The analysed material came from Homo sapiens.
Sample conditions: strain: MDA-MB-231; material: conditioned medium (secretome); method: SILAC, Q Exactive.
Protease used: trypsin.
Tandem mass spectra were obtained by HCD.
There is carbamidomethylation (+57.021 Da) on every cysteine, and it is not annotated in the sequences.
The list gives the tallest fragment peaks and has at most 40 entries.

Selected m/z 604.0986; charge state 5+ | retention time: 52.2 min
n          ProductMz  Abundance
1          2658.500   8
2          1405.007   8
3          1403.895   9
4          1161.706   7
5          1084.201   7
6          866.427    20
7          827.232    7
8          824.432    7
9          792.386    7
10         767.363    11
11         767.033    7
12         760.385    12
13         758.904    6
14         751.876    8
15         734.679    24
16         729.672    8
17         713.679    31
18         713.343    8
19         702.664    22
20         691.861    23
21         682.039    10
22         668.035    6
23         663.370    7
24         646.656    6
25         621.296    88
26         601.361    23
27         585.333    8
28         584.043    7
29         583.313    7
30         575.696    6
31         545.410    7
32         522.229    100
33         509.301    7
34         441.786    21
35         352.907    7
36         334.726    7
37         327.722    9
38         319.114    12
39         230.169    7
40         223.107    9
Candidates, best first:
1) RSYDVPPPPM[Oxidation]EPDHPFYSNISKDRR	fairly high
Mods: oxidation on M10
Elemental formula: C133H198N38O41S
Calculated mass: 3015.4297 Da
Error: +8.9 ppm
Matched intensity: 49%
Residues the ladder does not order: R1-D4, P8-E11, P12-D13, P15-R25
Labelled peaks:
m/z 522.229: b4
m/z 621.296: b5
m/z 691.861: y11++
m/z 734.679: y18+++
m/z 751.876: y12-NH3++
m/z 760.385: y12++
m/z 767.033: y19+++
m/z 767.363: y19+++ isotope
m/z 866.427: y14++